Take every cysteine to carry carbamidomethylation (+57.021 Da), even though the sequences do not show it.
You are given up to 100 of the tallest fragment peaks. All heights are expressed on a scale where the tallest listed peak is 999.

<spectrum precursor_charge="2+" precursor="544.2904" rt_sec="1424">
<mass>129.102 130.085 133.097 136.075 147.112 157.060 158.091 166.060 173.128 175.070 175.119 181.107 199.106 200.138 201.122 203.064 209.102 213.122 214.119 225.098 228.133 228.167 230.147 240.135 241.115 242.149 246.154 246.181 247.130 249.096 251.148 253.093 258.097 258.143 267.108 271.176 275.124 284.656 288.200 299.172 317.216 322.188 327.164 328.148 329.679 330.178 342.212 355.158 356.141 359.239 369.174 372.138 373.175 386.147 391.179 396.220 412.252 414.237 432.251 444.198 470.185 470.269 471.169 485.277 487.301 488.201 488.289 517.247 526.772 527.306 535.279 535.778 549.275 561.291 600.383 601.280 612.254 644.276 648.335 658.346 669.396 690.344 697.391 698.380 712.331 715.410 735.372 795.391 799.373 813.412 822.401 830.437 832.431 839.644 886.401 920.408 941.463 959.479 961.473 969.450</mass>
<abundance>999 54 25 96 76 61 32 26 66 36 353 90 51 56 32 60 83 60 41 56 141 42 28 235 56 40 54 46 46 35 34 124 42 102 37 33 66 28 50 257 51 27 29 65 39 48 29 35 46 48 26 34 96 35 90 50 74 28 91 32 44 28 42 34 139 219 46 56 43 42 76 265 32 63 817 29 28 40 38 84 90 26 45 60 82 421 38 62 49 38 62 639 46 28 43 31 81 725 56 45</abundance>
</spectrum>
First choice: KEDN(+0.98)LQLAR
Confidence: 0.99
Modified residues: deamidation on N4; Calculated mass: 1086.5669 Da; Error: -0.6 ppm; Share of listed intensity explained: 49%
Peaks accounted for: 158.091 = y1-NH3, 175.119 = y1, 230.147 = a2, 240.135 = b2-H2O, 241.115 = b2-NH3, 242.149 = internal-LQ, 246.154 = y2, 258.143 = b2, 342.212 = y3-NH3, 355.158 = b3-H2O, 356.141 = b3-NH3, 359.239 = y3, 373.175 = b3, 470.185 = b4-H2O, 470.269 = y4-NH3, 471.169 = b4-NH3, 487.301 = y4, 488.201 = b4, 535.279 = parent-H2O²⁺, 535.778 = parent-NH3²⁺, 600.383 = y5, 601.280 = b5, 698.380 = y6-NH3, 715.410 = y6, 813.412 = y7-NH3, 830.437 = y7, 941.463 = y8-H2O, 959.479 = y8

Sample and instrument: This one is from Dicentrarchus labrax. Conditions of this sample: material: blood serum. Proteolysis was carried out with trypsin. MS/MS acquired on Orbitrap Exploris 480.